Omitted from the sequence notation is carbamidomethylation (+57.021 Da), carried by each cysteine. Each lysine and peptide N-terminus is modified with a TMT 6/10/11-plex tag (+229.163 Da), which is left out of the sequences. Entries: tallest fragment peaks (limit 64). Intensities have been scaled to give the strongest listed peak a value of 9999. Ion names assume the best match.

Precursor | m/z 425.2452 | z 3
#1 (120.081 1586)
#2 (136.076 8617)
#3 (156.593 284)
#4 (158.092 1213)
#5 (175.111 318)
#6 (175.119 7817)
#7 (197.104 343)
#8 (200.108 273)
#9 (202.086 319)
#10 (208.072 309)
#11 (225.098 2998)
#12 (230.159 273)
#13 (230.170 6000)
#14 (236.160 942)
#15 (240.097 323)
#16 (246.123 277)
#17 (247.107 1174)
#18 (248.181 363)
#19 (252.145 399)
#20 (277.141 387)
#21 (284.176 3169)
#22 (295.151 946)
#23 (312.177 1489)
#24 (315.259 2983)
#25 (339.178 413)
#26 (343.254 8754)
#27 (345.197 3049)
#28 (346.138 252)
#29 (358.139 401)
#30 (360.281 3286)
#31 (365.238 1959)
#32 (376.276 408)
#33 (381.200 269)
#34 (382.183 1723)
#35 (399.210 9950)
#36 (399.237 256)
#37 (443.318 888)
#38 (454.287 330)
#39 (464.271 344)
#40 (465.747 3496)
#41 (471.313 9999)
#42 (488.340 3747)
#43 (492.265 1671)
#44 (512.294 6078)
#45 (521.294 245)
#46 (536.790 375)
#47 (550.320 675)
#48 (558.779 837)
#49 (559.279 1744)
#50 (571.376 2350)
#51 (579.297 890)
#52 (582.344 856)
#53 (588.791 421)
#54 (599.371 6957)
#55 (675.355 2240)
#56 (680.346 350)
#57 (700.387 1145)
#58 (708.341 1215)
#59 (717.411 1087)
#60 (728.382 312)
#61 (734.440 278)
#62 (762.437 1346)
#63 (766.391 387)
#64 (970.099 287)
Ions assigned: y1 +R = 175.119 | y2 +H = 312.177 | y2++ = 156.593 | y3 +S = 399.210 | y3++ = 200.108 | y4 +I = 512.294 | y5 +Y = 675.355 | b1 +I = 343.254 | b2 +Q = 471.313 | b3 +Q = 599.371 | b4 +Y = 762.437 | y1-NH3 = 158.092 | y2-NH3 = 295.151 | y3-H2O = 381.200 | y3-NH3 = 382.183 | b2-NH3 = 454.287 | b3-NH3 = 582.344 | a1 = 315.259 | a2 = 443.318 | a3 = 571.376 | a4 = 734.440 | int. SH-CO = 197.104 | int. SH = 225.098 | immonium Y = 136.076 | tag ion = 230.170
Hits:
#1 IQQYISHR, 99%
Modified residues: only the fixed ones
Molecular formula: C54[13C]4H93N16[15N]O15
Theoretical neutral mass: 1272.7142 Da
Intensity explained: 68%
Cleavages seen: 7 of 7
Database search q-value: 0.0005
Protein match: Endoribonuclease LACTB2 (LACTB2, Q53H82)
Order not shown by the fragments: none

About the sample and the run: Taxonomy: Homo sapiens. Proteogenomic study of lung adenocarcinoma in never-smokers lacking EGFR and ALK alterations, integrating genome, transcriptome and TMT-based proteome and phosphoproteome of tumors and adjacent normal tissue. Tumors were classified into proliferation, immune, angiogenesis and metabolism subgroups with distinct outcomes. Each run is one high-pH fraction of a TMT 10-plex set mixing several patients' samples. Sample conditions: material: lung tissue; clinical group: never-smoker lung adenocarcinoma without EGFR or ALK alteration; extract: tryptic peptides, high-pH reversed-phase fraction, global proteome; fraction: 7. The sample was digested using trypsin. Instrument and fragmentation method: Q Exactive, HCD.